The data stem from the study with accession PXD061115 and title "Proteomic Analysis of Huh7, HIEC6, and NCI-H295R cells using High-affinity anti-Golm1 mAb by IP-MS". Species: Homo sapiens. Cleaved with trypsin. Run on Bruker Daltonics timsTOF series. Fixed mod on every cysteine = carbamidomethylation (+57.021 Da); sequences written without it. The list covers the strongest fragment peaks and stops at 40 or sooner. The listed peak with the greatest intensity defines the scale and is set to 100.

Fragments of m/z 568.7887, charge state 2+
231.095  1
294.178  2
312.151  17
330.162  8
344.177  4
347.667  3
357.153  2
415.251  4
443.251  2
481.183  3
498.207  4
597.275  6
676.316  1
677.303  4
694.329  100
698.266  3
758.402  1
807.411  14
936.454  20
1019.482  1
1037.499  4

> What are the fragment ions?
m/z 231.10: TE internal
m/z 312.15: b3-H2O
m/z 330.16: b3
m/z 344.18: TEI internal
m/z 347.67: y5^2
m/z 357.15: PVC internal
m/z 481.18: y3-NH3
m/z 498.21: y3
m/z 597.28: y4
m/z 677.30: y5-NH3
m/z 694.33: y5
m/z 807.41: y6
m/z 936.45: y7
m/z 1019.48: y8-H2O
m/z 1037.50: y8

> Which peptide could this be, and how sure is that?
VTEIPVCYR
Confidence: firm, 99%

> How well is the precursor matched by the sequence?
Taking 568.7921 as the calculated m/z, the error equals -5.9 ppm.

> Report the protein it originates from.
Leucine-rich repeat and calponin homology domain-containing protein 2 (LRCH2, Q5VUJ6), residues 259 to 267.